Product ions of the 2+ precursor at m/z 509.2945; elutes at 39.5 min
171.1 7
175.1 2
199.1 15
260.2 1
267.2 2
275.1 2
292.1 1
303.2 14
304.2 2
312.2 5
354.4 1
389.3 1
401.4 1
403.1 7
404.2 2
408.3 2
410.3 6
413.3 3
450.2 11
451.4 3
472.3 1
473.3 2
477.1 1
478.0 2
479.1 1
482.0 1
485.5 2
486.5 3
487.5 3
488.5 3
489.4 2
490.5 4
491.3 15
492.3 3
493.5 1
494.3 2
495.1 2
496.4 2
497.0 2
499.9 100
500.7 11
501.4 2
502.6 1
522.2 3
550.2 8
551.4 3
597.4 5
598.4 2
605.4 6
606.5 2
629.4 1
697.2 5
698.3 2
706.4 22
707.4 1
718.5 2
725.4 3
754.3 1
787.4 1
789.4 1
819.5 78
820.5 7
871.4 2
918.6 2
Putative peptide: VVITTDELK - 99%
PTMs: none
Chemical formula: C45H80N10O16
Monoisotopic mass: 1016.5754 Da
Error: -0.9 ppm
Protein: Synthetase (CD630_14030, Q18BS4)
Observed mass: 1016.574 Da
Residues the ladder does not order: T5-L8
Annotation:
171.1 7 a2
175.1 2 unassigned
199.1 15 b2
260.2 1 unassigned
267.2 2 unassigned
275.1 2 unassigned
292.1 1 unassigned
303.2 14 y5++
304.2 2 unassigned
312.2 5 b3
354.4 1 unassigned
389.3 1 unassigned
401.4 1 unassigned
403.1 7 unassigned
404.2 2 unassigned
408.3 2 unassigned
410.3 6 y7++
413.3 3 b4
450.2 11 unassigned
451.4 3 unassigned
472.3 1 unassigned
473.3 2 unassigned
477.1 1 unassigned
478.0 2 unassigned
479.1 1 unassigned
482.0 1 unassigned
485.5 2 unassigned
486.5 3 unassigned
487.5 3 unassigned
488.5 3 unassigned
489.4 2 unassigned
490.5 4 unassigned
491.3 15 unassigned
492.3 3 unassigned
493.5 1 unassigned
494.3 2 unassigned
495.1 2 unassigned
496.4 2 b5-H2O
497.0 2 unassigned
499.9 100 p-H2O++
500.7 11 unassigned
501.4 2 unassigned
502.6 1 unassigned
522.2 3 unassigned
550.2 8 unassigned
551.4 3 unassigned
597.4 5 unassigned
598.4 2 unassigned
605.4 6 y5
606.5 2 y5 isotope
629.4 1 unassigned
697.2 5 unassigned
698.3 2 unassigned
706.4 22 y6
707.4 1 y6 isotope
718.5 2 unassigned
725.4 3 unassigned
754.3 1 unassigned
787.4 1 unassigned
789.4 1 unassigned
819.5 78 y7
820.5 7 y7 isotope
871.4 2 b8
918.6 2 unassigned

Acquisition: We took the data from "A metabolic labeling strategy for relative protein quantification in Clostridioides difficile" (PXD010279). The sample material stems from Clostridioides difficile 630. Sample details: strain: 630Δerm; material: cells; extract: cytosolic protein fraction; medium: brain heart infusion (BHI) complex medium; time: early stationary phase; internal standard: 15N-labelled cells grown on 15N-CDCM. enzyme=trypsin. Acquired on LTQ Orbitrap Velos with CID. Fragment m/z values are accurate only to about 0.5.